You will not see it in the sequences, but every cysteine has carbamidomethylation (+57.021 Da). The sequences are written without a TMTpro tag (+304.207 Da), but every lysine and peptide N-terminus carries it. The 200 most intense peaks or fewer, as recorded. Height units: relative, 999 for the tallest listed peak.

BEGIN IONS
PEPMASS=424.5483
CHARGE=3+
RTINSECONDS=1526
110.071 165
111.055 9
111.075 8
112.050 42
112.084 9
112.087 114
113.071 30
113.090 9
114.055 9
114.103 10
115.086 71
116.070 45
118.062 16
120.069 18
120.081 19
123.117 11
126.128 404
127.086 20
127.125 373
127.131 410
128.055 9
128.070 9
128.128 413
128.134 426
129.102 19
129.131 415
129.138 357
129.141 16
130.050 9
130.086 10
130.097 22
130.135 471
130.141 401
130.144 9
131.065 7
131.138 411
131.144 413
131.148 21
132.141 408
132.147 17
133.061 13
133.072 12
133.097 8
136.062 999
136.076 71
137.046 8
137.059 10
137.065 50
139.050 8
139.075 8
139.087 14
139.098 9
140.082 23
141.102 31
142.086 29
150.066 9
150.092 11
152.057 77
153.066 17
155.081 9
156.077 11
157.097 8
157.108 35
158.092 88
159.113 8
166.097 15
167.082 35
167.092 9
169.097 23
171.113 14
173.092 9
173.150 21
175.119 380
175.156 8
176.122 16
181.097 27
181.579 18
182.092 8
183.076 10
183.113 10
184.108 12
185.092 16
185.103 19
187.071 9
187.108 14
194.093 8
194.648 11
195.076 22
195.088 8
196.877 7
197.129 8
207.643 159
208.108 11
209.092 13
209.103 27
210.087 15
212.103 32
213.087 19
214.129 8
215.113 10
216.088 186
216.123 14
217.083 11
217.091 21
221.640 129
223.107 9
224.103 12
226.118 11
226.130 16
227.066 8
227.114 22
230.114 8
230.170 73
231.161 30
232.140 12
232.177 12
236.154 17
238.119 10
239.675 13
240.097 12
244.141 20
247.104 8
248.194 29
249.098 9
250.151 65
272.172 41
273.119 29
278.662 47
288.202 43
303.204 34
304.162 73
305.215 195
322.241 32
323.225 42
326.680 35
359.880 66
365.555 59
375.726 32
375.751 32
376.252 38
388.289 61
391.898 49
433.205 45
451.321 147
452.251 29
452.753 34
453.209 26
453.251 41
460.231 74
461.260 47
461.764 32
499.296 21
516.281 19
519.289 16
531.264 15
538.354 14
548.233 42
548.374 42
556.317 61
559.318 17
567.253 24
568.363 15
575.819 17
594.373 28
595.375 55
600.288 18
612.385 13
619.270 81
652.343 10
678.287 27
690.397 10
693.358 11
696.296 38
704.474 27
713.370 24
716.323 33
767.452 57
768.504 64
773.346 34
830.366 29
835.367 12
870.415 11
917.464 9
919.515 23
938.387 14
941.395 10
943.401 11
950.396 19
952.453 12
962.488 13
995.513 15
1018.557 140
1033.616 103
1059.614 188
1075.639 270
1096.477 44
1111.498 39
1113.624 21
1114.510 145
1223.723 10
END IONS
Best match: HGGPADEER
Probability correct: 0.99
Other possibilities: nothing close
Precursor error: +0.3 ppm | Matched intensity: 54% | Source protein: Superoxide dismutase [Cu-Zn] (Sod1, P08228) | Residues: 72-80 | Organism: Mus musculus | Observed mass: 1270.623 Da
Assignments: 175.12 -> y1, 304.16 -> y2, 433.21 -> y3, 548.23 -> y4, 619.27 -> y5, 716.32 -> y6, 773.35 -> y7, 830.37 -> y8, 221.64 -> b1(2+), 499.30 -> b2, 250.15 -> b2(2+), 556.32 -> b3, 278.66 -> b3(2+), 157.11 -> y1-18, 158.09 -> y1-17, 212.10 -> int GGP, 226.12 -> int GPA, 110.07 -> imm H, 112.09 -> imm R-17, 305.22 -> cleaved tag, 126.13 -> reporter, 127.13 -> reporter, 127.13 -> reporter, 128.13 -> reporter, 128.13 -> reporter, 129.13 -> reporter, 129.14 -> reporter, 129.14 -> reporter, 130.14 -> reporter, 130.14 -> reporter, 130.14 -> reporter, 131.14 -> reporter, 131.14 -> reporter, 131.15 -> reporter, 132.14 -> reporter, 132.15 -> reporter, 111.08 -> imm H M+1, 113.09 -> imm R-17 M+1, 176.12 -> y1 M+1

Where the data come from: The sample material stems from Mus musculus. Proteolytic enzyme: trypsin. Mass spectrometer: Orbitrap Fusion Lumos.